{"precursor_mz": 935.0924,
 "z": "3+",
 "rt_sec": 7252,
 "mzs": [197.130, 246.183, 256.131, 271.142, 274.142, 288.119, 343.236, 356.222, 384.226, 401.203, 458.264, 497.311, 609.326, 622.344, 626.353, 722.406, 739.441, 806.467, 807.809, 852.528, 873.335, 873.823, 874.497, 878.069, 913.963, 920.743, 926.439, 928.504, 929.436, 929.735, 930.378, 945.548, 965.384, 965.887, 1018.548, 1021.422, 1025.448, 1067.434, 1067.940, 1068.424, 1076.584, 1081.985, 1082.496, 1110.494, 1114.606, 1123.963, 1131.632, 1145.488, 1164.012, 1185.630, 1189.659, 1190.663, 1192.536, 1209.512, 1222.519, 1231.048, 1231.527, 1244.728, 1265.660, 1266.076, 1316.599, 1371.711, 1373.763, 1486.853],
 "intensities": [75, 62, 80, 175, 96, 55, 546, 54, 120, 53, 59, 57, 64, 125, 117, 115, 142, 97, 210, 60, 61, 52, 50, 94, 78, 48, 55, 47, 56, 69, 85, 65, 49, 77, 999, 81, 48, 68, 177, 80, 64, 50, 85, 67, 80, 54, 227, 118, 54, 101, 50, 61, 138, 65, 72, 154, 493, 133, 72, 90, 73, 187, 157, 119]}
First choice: TATFGYNAQTGEYGDMIAFGIVDPVK and a calcium ion in place of two protons (+37.947 Da), position not fixed by the fragments
Confidence in the match: low, 40%
Not ruled out: none found
Fragment ions: y2 246.183; b3-18 256.131; b3 274.142; y3 343.236; y4 458.264; y8 874.497; y9 945.548; y20^2 1081.985; y20^2 M+1 1082.496; y11 1189.659; y11 M+1 1190.663

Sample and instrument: Digestion was done with trypsin. The instrument was Q Exactive.